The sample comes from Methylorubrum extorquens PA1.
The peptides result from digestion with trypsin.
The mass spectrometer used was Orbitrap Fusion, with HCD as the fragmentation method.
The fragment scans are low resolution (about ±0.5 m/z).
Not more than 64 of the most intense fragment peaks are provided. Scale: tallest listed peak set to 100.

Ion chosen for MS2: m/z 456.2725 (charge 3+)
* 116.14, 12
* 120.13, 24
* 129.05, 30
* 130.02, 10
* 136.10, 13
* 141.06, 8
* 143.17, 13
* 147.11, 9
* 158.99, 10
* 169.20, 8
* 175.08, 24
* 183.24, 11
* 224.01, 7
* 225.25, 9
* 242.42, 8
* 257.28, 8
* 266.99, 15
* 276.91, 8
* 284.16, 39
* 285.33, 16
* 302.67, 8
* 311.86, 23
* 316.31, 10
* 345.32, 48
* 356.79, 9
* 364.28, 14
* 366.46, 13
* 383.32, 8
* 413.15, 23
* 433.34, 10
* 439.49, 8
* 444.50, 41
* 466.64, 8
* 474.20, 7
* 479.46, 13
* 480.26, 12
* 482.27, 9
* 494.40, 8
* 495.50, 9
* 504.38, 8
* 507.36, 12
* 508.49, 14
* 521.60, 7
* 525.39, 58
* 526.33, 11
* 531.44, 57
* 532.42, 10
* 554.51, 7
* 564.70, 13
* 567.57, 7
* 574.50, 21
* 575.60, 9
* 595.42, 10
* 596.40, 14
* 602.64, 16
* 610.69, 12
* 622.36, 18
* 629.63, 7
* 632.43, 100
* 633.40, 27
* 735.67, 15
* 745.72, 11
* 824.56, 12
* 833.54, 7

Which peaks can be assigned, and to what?
y(1) +R at 175.08 | y(3) +AV at 345.32 | y(4) +V at 444.50 | y(5) +S at 531.44 | y(6) +T at 632.43 | y(7) +L at 745.72 | y(9) 2+ +DP at 479.46 | b(2) +KL at 242.42 | b(5) +PAD at 525.39 | b(6) +P at 622.36 | b(6) 2+ at 311.86 | b(7) +L at 735.67 | y(2)-NH3 at 257.28 | y(11)-H2O 2+ at 554.51 | b(2)-NH3 at 225.25 | b(5)-H2O at 507.36 | b(6)-H2O 2+ at 302.67 | b(5) 13C at 526.33 | y(5) 13C at 532.42 | y(6) 13C at 633.40

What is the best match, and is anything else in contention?
KLPADPLTSVAVR
ID confidence: 0.99

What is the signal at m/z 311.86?
The signal at m/z 311.86 is annotated b(6) 2+: the first 6 residues (KLPADP), charge 2+.

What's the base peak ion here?
The peak at m/z 632.43 comes from y(6), that is, the last 6 residues (TSVAVR), charge 1+.

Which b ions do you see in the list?
b2, b5, b6 and b7.

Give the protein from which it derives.
Uncharacterized protein (Mchl_5168, B7KUZ1), residues 4 to 16.